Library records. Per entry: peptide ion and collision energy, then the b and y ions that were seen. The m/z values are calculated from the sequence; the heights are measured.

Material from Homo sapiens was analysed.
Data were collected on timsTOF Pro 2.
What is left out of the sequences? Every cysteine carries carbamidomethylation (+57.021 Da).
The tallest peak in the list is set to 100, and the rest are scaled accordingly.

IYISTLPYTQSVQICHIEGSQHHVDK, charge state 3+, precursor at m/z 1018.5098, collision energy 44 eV
277.1547 [78] = b2+
390.2387 [100] = b3+
477.2708 [85] = b4+
578.3184 [50] = b5+
691.4025 [76] = b6+
844.4021 [6] = y14++
1001.4816 [62] = y17++
1052.0055 [82] = y18++
1133.5371 [6] = y19++
1182.0635 [88] = y20++
1238.6055 [75] = y21++
1289.1294 [63] = y22++
1332.6454 [67] = y23++
1389.1874 [82] = y24++

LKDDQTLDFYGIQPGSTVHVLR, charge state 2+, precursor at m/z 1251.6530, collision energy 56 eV
472.2402 [71] = b4+
814.4305 [41] = b7+
929.4575 [100] = b8+
965.5527 [44] = y9+
1093.6113 [14] = y10+
1263.7168 [41] = y12+
1409.6947 [18] = b12+
1426.7802 [44] = y13+

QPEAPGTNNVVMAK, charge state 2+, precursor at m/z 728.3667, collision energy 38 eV
349.1904 [74] = y3+
448.2588 [100] = y4+
775.4131 [39] = y7+
933.4822 [47] = y9+
1030.5350 [62] = y10+
1101.5721 [49] = y11+
1107.5430 [37] = b11+